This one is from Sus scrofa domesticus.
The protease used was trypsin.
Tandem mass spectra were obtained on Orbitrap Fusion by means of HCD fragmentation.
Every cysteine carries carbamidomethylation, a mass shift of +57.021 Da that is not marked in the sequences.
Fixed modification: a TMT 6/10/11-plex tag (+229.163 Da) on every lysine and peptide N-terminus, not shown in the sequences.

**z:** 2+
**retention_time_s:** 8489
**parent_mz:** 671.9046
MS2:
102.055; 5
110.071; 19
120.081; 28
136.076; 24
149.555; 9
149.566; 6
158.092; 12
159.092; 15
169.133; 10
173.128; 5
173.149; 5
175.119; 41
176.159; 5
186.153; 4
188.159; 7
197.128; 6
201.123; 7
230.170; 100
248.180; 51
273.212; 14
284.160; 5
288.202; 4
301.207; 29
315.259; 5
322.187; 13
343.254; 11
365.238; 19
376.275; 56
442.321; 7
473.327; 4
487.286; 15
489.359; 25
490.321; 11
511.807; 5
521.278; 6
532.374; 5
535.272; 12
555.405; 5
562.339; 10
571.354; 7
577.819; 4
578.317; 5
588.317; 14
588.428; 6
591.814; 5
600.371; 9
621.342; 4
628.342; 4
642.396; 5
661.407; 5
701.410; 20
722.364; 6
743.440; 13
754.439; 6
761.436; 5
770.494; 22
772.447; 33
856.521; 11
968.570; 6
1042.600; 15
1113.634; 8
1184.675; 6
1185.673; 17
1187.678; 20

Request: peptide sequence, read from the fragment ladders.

The 2+ precursor at m/z 671.9046 corresponds to a neutral mass of 1341.795 Da.

Start at 19.018 (water plus a proton) and follow the y series from the C-terminus:
y1 175.119: +156.101 = R
y2 288.202: +113.083 = L/I
y? 571.354: +283.152 = a mass that would fit P + W
y? 642.396: +71.042 = A
y? 743.440: +101.044 = T
y? 856.521: +113.081 = L/I
y? 1042.600: +186.079 = W
From the final y ion to the whole peptide (MH+): 300.20 = A with the terminal +229.16

With a proton (1.007) as the starting point, the b ladder from the N-terminus reads:
b1 301.207: +300.200 = A with the terminal +229.16
b2 487.286: +186.079 = W
b3 600.371: +113.085 = L/I
b4 701.410: +101.039 = T
b5 772.447: +71.037 = A
b7 968.570: +196.123 = a mass that would fit P + V
Last b ion to whole peptide (MH+, less water): 356.22 = a gap, not read here

Between the cleavages of b 968.570 and y 288.202, by the precursor mass: 87.04 = S

These steps get as far as AWLTA(196.123 Da)SLR, leaving the gaps open. L = Leu or Ile.

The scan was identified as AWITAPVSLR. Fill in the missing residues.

Gap 196.123 -> PV (196.121)
Total: 1341.797 Da calculated, 1341.795 Da from the precursor.

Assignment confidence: very high
Fragment assignments:
- y1-NH3, 158.092
- W immonium, 159.092
- y1, 175.119
- cleaved tag, 230.170
- a1, 273.212
- int(PVS), 284.160
- y2, 288.202
- b1, 301.207
- b2, 487.286
- y5, 571.354
- b3, 600.371
- y6, 642.396
- b4, 701.410
- y7, 743.440
- b5-H2O, 754.439
- b5, 772.447
- y8, 856.521
- b7, 968.570
- y9, 1042.600